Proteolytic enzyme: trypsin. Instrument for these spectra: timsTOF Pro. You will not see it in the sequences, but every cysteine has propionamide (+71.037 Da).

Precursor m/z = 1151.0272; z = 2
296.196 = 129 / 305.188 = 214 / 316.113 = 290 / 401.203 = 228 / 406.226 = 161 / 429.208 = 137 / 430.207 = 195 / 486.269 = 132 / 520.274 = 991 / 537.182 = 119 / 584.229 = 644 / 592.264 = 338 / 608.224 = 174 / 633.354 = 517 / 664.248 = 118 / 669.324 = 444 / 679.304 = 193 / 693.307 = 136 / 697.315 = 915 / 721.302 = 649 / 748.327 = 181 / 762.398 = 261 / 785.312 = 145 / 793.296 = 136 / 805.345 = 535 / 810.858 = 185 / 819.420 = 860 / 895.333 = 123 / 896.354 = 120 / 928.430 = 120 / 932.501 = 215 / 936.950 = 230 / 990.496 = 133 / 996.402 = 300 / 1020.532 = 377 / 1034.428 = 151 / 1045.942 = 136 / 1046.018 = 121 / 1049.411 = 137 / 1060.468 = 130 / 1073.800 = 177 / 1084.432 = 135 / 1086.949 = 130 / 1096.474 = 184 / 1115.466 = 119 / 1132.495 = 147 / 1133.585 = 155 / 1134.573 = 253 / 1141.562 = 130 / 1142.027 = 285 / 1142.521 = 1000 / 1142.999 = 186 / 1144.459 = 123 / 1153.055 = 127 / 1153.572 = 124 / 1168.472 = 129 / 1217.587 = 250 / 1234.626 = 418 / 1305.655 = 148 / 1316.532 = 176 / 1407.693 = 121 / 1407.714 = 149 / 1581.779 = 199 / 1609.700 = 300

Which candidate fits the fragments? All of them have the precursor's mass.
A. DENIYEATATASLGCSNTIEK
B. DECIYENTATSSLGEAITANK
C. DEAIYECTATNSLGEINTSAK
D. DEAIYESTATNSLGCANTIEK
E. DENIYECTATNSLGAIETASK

Answer: C

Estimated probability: 0.99
Explained peaks:
y3 305.19
b3 316.11
y4 406.23
y5 520.27
b5 592.26
y6 633.35
a6 693.31
b6 721.30
y7 762.40
y8 819.42
b7 895.33
y17-NH3++ 928.43
y9 932.50
y17++ 936.95
b8 996.40
b9-H2O 1049.41
y11 1133.59
precursor-H2O++ 1142.03
precursor-NH3++ 1142.52
b10 1168.47
y12-NH3 1217.59
y12 1234.63
y13 1305.66